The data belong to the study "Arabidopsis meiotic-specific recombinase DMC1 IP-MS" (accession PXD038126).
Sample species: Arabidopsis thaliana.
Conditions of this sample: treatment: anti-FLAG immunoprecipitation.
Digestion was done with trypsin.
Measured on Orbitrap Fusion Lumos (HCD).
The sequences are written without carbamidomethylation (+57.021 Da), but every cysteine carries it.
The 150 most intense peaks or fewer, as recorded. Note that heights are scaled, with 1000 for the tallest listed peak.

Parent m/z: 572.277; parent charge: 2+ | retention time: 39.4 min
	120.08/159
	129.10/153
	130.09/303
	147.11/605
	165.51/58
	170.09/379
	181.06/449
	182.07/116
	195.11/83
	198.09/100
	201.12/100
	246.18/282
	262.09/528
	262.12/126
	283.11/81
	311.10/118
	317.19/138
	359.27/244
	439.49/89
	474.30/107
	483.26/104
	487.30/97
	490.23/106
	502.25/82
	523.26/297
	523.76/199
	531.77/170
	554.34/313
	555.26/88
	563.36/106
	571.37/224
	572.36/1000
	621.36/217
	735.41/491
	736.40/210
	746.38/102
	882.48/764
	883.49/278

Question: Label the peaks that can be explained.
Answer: y(1) +K at 147.11; y(2) +V at 246.18; y(3) +L at 359.27; y(4) +D at 474.30; y(5) +F at 621.36; y(6) +N at 735.41; y(7) +F at 882.48; b(2) +NM(ox) at 262.09; y(1)-H2O at 129.10; y(1)-NH3 at 130.09; b(2)-CH4SO at 198.09; internal FN at 262.12; internal NFDL at 490.23; imm. F at 120.08; y(7) M+1 at 883.49

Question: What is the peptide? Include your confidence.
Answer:
1) NM(ox)FNFDLVK (99%)

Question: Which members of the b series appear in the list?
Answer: b2.

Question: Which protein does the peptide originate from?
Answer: Leucine-rich repeat protein FLOR 1 (FLR1, Q9LH52), residues 245 to 253 (other genes whose proteins hold it: 1).